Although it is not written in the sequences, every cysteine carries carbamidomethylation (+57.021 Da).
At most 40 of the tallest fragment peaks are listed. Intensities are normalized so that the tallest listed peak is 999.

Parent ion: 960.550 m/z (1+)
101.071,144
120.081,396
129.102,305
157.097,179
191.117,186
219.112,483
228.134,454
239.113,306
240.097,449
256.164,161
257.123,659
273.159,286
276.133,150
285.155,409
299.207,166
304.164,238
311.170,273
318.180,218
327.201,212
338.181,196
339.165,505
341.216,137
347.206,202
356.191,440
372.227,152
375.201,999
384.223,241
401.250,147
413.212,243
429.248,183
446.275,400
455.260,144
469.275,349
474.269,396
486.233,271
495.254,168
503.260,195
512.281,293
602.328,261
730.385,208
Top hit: FAVGVQQVL (secure, 99%)
Monoisotopic mass: 959.5440 Da
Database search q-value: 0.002
Precursor neutral mass: 959.543 Da
Order taken from the database: F1-A2, V8-L9
Peak identities:
m/z 101.07: immonium Q
m/z 120.08: immonium F
m/z 191.12: a2
m/z 219.11: b2
m/z 228.13: AVG internal
m/z 256.16: VGV internal
m/z 285.16: GVQ internal
m/z 318.18: b3
m/z 327.20: AVGV internal
m/z 341.22: y3-H2O
m/z 347.21: a4
m/z 356.19: VQQ internal
m/z 375.20: b4
m/z 384.22: VGVQ internal
m/z 413.21: GVQQ internal
m/z 446.28: a5
m/z 455.26: VQQV internal
m/z 469.28: y4-H2O
m/z 474.27: b5
m/z 602.33: b6
m/z 730.39: b7

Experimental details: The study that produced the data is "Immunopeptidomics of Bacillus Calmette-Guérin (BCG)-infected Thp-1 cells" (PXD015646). Recorded for this sample: organism: Homo sapiens infected with Mycobacterium bovis BCG; strain: THP-1; material: macrophage-like cells (PMA-differentiated); treatment: infection with BCG-GFP; extract: HLA class I-bound peptides (W6/32 immunoprecipitation); fraction: pooled even HPLC fractions. Peptides analyzed as is, no protease digest. The instrument was Orbitrap Fusion Lumos.